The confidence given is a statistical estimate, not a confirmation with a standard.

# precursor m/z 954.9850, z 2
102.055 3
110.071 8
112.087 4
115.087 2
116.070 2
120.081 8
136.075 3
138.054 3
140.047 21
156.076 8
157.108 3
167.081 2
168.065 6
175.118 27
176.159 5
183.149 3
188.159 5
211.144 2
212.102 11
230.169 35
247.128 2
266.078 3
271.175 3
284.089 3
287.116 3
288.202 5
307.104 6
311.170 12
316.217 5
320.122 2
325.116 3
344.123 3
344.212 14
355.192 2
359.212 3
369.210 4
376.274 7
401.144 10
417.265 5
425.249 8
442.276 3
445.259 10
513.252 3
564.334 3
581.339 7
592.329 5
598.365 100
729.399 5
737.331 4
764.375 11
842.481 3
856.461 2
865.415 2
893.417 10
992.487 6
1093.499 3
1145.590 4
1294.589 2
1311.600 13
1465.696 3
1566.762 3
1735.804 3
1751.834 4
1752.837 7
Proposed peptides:
  (tmt)-NTFGDEVFGDPNVLR | confident
Chemical formula: C82[13C]4H130N21[15N]O27; Calculated mass: 1907.9580 Da; Matched intensity: 63%; Backbone bonds with an ion: 9 of 14; From protein: Laminin subunit gamma-1 (NEMVEDRAFT_v1g119462, A7SIF3); Location: 235-249; Residues whose order the peaks leave open: G4-D5, F8-D10, P11-V13
Annotated peaks: 175.118 y1 | 288.202 y2 | 598.365 y5 | 1145.590 y10 | 344.212 b1 | 445.259 b2 | 592.329 b3 | 764.375 b5 | 893.417 b6 | 992.487 b7 | 1311.600 b10 | 157.108 y1-H2O | 271.175 y2-NH3 | 581.339 y5-NH3 | 316.217 a1 | 417.265 a2 | 564.334 a3 | 212.102 PN internal | 311.170 PNV internal | 320.122 FGD internal | 102.055 Imm-E | 112.087 Imm-R-NH3 | 120.081 Imm-F | 230.169 whole tag

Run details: Sample species: Nematostella vectensis. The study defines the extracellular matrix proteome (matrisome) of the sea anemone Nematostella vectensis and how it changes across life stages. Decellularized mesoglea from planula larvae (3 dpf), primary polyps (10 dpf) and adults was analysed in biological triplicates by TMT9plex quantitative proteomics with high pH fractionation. Conditions of this sample: material: decellularized mesoglea (extracellular matrix). The sample was digested using trypsin. Acquired on Q Exactive.